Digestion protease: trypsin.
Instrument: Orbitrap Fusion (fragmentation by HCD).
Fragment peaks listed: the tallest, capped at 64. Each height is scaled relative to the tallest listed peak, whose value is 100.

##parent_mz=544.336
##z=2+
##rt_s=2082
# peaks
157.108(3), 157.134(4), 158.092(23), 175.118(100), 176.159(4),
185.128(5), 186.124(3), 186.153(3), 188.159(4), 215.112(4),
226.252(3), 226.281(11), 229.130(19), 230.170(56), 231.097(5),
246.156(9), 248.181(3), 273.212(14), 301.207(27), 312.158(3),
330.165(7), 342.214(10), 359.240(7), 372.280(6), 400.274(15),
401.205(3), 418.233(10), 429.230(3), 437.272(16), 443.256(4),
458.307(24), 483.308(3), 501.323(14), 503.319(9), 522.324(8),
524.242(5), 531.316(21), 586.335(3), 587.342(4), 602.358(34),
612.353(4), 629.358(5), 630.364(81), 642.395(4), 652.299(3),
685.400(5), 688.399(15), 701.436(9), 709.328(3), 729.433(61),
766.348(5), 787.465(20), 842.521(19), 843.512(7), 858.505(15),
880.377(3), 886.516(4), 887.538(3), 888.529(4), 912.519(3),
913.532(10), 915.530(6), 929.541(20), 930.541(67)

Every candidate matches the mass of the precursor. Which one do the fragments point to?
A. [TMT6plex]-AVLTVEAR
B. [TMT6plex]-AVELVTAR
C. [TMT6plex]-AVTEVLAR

It's C: [TMT6plex]-AVTEVLAR. Matched ions (b and y): 7 for A, 8 for B and 12 for C.

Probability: 0.99
Fragment matches: 175.118 [y1] | 630.364 [b4] | 729.433 [b5] | 230.170 [whole tag] | 301.207 [b1] | 458.307 [y4] | 158.092 [y1-NH3] | 787.465 [y7] | 229.130 [y2-NH3] | 842.521 [b6] | 688.399 [y6] | 400.274 [b2] | 501.323 [b3] | 273.212 [a1] | 342.214 [y3-NH3] | 701.436 [a5] | 246.156 [y2] | 330.165 [int. VTE] | 359.240 [y3] | 372.280 [a2] | 231.097 [int. TE] | 185.128 [int. LA] | 612.353 [b4-H2O] | 157.134 [int. LA-CO] | 483.308 [b3-H2O] | 157.108 [y1-H2O] | 429.230 [int. VTEV]